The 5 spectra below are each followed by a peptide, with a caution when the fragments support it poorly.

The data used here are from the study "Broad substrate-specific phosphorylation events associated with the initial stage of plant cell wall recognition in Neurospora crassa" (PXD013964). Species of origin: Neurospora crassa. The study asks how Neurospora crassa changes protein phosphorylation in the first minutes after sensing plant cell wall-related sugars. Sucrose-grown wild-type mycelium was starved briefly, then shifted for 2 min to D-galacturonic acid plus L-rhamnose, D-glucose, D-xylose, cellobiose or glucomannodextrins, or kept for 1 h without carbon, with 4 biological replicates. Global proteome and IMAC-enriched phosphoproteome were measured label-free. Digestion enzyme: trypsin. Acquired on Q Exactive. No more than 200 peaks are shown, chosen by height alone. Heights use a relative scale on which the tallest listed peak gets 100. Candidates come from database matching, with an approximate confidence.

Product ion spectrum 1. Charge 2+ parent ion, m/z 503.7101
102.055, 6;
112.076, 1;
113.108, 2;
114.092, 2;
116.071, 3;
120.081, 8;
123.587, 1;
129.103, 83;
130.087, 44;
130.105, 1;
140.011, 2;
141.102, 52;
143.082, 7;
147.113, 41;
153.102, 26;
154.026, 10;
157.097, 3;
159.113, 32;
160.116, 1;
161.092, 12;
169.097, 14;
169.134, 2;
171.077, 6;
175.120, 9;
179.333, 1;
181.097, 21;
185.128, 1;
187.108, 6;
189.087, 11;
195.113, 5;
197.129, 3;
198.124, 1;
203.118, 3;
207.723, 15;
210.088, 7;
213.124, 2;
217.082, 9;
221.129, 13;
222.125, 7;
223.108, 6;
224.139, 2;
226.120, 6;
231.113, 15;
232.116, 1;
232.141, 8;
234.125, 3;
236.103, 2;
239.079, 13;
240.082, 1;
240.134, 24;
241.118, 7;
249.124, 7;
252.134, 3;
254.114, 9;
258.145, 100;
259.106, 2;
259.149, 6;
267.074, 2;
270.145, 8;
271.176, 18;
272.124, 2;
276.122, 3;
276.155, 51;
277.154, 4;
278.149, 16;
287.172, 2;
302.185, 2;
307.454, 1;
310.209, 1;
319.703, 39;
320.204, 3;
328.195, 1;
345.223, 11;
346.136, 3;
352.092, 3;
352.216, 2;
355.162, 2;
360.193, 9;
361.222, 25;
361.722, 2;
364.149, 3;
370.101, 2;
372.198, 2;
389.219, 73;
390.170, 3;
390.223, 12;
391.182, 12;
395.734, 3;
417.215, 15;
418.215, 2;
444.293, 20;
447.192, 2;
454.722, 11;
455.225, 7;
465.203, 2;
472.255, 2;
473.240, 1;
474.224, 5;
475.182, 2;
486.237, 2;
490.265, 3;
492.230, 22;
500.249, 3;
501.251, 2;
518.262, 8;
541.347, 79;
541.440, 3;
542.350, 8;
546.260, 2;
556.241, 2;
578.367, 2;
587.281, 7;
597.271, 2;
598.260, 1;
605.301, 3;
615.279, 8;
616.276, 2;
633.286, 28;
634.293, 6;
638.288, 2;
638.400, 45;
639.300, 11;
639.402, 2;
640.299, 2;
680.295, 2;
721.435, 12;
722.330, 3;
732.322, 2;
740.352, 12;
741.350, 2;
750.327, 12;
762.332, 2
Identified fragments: imm E (102.06) | imm F (120.08) | y1-H2O (129.10) | y1-NH3 (130.09) | y1-H2O M+1 (130.11) | a1 (140.01) | y1 (147.11) | b2-H3PO4 (169.10) | a2 (239.08) | a2 M+1 (240.08) | y2-H2O (258.15) | y2-H2O M+1 (259.15) | b2 (267.07) | b3-H3PO4 (270.15) | y2 (276.16) | int FTD (364.15) | y3 (391.18) | b4-H3PO4 (417.22) | b4-H3PO4 M+1 (418.22) | p-H3PO4++ (454.72) | p-H3PO4++ M+1 (455.23) | y4-H2O (474.22) | y4 (492.23) | b5-H3PO4 (518.26) | b6-H3PO4 (633.29) | b6-H3PO4 M+1 (634.29) | y5 (639.30) | y5 M+1 (640.30) | y6-H2O (722.33) | y6 (740.35) | y6 M+1 (741.35) | b7-H3PO4 (762.33)
Best candidate: S(ph)VTFTDEK (near certain, 98%)
Mods: phosphorylation on S1 | Monoisotopic mass: 1005.4056 Da | Intensity explained: 39% | Source protein: Eukaryotic translation initiation factor 2 beta subunit (NCU04640, V5IMJ8)

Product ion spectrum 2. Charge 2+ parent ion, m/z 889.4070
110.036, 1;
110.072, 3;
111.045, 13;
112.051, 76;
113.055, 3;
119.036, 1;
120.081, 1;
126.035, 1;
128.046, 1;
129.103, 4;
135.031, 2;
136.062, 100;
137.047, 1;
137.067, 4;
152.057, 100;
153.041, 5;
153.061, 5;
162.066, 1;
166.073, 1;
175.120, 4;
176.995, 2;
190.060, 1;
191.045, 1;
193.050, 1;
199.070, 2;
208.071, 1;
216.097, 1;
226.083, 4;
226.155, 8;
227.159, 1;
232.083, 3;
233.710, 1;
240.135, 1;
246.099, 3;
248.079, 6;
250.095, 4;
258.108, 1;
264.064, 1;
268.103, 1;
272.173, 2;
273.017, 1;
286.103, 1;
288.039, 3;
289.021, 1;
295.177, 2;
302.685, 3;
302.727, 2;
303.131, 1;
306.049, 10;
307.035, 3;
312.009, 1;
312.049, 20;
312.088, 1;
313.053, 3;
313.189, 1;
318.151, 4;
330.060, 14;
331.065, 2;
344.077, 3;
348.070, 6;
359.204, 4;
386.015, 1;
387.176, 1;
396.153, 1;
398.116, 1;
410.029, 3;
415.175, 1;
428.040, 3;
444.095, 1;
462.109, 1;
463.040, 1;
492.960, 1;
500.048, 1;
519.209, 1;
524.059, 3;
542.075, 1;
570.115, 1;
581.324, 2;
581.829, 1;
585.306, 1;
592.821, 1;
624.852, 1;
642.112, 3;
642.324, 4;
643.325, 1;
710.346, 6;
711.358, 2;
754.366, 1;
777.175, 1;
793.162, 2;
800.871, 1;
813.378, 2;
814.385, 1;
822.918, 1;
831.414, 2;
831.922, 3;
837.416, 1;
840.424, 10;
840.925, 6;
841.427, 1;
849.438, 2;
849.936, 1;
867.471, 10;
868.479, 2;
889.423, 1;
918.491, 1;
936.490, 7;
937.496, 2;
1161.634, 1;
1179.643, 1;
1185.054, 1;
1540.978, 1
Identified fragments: y1 (175.12) | b2-H2O (199.07) | y2 (272.17) | b3-H2O (286.10) | y3 (359.20) | b5 (519.21) | y11-H3PO4++ (581.32) | y11-H3PO4++ M+1 (581.83) | y5 (585.31) | y6 (642.32) | y6 M+1 (643.33) | b8-H3PO4 (813.38) | b8-H3PO4 M+1 (814.39) | p-H3PO4++ (840.42) | p-H3PO4++ M+1 (840.93) | p-H3PO4++ M+2 (841.43) | y8 (867.47) | y8 M+1 (868.48) | y9-H3PO4 (936.49) | y9-H3PO4 M+1 (937.50) | y11-H3PO4 (1161.63)
Best candidate: (ac)-SSSQSPKS(ph)PKGPESPR (very likely, 90%)
Mods: acetylation on the N-terminus and phosphorylation on S8 | Monoisotopic mass: 1776.8044 Da | Intensity explained: 12% | Source protein: S-adenosyl-L-methionine-dependent methyltransferase (NCU04909, Q7S3V8)

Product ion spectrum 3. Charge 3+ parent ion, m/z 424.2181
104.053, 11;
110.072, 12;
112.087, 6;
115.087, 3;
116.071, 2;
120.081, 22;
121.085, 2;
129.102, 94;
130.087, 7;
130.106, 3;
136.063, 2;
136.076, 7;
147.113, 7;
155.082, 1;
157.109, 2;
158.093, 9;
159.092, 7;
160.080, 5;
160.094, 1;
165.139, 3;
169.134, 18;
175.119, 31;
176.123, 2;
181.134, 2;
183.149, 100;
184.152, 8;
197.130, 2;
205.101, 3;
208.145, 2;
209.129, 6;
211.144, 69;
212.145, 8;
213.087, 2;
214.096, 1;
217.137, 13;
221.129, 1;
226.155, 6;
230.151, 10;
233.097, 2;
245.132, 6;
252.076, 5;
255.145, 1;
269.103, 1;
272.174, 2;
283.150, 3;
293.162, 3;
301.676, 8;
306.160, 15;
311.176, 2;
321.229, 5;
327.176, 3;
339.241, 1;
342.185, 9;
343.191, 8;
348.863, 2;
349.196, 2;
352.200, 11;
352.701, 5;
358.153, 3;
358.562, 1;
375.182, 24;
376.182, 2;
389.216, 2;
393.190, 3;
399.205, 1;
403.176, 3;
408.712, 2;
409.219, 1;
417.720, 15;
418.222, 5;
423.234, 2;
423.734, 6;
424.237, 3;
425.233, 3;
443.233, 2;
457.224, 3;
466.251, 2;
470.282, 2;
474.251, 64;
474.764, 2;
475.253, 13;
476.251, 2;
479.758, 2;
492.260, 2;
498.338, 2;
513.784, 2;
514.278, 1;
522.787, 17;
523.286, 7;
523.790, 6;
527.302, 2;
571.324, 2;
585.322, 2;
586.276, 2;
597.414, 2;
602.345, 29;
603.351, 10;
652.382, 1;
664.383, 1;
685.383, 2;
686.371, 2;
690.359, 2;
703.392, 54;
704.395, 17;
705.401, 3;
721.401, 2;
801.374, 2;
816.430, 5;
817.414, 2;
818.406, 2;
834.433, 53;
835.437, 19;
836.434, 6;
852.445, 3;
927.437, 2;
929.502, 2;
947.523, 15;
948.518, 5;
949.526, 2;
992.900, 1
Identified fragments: no assignments
Best candidate: unknown

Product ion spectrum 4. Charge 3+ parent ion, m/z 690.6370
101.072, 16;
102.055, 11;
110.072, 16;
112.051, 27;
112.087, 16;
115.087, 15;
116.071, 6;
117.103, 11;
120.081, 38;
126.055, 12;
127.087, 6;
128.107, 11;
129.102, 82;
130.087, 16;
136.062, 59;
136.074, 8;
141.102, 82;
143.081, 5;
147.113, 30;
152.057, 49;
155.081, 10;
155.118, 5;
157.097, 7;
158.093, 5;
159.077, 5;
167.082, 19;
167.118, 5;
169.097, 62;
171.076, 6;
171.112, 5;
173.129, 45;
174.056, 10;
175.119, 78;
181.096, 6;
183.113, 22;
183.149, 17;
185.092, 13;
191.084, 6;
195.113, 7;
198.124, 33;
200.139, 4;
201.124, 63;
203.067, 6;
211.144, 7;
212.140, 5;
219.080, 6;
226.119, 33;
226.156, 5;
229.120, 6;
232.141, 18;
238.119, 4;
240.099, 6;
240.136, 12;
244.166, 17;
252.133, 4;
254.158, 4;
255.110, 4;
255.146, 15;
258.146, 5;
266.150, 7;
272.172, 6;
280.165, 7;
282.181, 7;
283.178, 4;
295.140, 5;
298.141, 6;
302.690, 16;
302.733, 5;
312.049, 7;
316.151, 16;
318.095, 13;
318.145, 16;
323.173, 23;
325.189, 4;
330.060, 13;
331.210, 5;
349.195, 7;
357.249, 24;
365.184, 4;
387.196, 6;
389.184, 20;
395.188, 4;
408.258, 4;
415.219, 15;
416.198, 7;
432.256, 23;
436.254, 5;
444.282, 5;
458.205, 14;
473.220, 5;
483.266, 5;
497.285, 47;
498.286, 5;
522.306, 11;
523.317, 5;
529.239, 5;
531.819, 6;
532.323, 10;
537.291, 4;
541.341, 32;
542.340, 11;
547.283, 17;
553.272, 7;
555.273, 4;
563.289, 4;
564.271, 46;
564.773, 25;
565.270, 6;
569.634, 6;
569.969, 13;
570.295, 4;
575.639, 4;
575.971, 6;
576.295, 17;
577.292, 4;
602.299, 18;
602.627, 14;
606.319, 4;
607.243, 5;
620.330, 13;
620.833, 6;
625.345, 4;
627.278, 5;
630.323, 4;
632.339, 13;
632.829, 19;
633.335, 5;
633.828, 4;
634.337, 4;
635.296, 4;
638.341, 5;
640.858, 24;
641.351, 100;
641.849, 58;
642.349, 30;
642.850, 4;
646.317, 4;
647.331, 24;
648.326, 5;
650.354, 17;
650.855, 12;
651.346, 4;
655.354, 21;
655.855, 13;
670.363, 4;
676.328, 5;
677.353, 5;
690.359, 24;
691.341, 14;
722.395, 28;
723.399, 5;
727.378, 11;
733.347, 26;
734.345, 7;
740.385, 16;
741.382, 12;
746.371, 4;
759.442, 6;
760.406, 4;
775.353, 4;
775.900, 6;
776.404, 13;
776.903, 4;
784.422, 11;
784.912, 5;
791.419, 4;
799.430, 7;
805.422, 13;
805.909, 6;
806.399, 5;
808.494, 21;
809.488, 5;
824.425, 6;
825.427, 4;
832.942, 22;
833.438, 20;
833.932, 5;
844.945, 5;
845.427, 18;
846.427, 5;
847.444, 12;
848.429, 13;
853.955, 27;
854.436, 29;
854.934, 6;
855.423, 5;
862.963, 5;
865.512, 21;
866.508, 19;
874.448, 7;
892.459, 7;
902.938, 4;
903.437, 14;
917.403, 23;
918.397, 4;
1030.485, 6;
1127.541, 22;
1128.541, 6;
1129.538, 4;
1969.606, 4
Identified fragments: imm E (102.06) | imm R-NH3 (112.09) | y1-NH3 (158.09) | a2 (173.13) | y1 (175.12) | b2-H2O (183.11) | b2 (201.12) | y2 (232.14) | b3-H2O (282.18) | y3 (331.21) | b4 (415.22) | y4 (432.26) | y5 (547.28) | y11-H3PO4++ (564.27) | y11-H3PO4++ M+1 (564.77) | y11-H3PO4++ M+2 (565.27) | y6 (676.33) | y7 (733.35) | y7 M+1 (734.35) | y9-H3PO4 (917.40) | y10-H3PO4 (1030.49) | y11-H3PO4 (1127.54) | y11-H3PO4 M+1 (1128.54) | y11-H3PO4 M+2 (1129.54)
Best candidate: VTVDISDDPIS(ph)DGEDTVGR (near certain, 99%)
Mods: phosphorylation on S11 | Monoisotopic mass: 2068.8838 Da | Intensity explained: 18% | Source protein: Myb transcription factor (NCU02315, V5ILL9)

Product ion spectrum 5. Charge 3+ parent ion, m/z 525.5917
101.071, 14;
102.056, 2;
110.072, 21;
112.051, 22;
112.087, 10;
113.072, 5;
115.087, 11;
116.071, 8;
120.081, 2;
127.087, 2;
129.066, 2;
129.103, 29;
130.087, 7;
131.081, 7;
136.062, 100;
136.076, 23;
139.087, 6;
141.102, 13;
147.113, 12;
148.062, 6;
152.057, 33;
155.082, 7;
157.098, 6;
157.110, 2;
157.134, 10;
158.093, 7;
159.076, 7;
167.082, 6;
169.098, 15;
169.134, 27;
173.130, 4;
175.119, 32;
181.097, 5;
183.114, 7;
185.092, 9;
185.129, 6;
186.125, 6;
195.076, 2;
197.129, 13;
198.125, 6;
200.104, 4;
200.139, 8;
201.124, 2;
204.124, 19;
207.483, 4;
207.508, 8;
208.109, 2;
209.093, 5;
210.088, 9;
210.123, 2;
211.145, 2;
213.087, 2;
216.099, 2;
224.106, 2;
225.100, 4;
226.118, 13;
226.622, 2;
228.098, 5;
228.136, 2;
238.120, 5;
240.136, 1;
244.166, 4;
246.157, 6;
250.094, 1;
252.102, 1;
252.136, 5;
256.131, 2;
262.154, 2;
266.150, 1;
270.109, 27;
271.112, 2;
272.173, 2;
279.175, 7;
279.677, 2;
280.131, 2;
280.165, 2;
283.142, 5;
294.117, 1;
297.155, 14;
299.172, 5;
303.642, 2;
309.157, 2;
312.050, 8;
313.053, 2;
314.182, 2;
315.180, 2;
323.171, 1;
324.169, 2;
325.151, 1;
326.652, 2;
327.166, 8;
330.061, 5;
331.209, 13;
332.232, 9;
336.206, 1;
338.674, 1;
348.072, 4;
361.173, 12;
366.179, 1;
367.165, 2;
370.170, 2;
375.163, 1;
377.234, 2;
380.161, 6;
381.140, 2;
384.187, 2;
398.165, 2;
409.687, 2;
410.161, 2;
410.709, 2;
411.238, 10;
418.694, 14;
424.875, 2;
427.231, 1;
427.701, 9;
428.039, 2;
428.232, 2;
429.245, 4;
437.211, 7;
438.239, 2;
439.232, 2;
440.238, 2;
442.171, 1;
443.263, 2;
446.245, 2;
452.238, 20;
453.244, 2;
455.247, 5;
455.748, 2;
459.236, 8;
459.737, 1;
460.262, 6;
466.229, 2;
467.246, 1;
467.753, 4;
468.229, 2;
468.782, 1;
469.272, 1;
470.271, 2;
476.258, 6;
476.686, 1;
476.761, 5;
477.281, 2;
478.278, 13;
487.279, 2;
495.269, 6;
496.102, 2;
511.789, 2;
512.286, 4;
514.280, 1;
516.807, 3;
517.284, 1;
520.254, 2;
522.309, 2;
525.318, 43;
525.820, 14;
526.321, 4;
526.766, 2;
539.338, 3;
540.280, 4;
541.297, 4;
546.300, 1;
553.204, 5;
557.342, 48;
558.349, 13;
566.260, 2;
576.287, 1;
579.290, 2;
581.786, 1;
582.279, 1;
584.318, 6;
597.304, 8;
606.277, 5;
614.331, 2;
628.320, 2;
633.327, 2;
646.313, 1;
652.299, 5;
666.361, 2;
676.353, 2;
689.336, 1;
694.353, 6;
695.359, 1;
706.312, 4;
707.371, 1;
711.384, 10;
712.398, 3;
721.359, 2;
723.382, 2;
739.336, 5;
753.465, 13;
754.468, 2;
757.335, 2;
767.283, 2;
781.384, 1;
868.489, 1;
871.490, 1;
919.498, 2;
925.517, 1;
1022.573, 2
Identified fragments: imm Q (101.07) | y1-H2O (129.10) | y1-NH3 (130.09) | a2 (131.08) | y1 (147.11) | b2 (159.08) | b3-H3PO4 (228.10) | y5++ (279.18) | y5++ M+1 (279.68) | b4-H3PO4 (327.17) | y3 (332.23) | y7++ (377.23) | y4-NH3 (443.26) | y10++ (511.79) | b5 (553.20) | y5 (557.34) | y5 M+1 (558.35) | b14-NH3++ (706.31) | y7 (753.47) | y7 M+1 (754.47) | y8 (868.49) | y9 (925.52) | y10 (1022.57)
Best candidate: ASS(ph)VQPGDPVPQGKK (likely, 75%); AS(ph)SVQPGDPVPQGKK (long shot, 10%)
The fragments leave the site open.
Source protein: Histone H3-like centromeric protein hH3v (hH3v, Q7RXR3)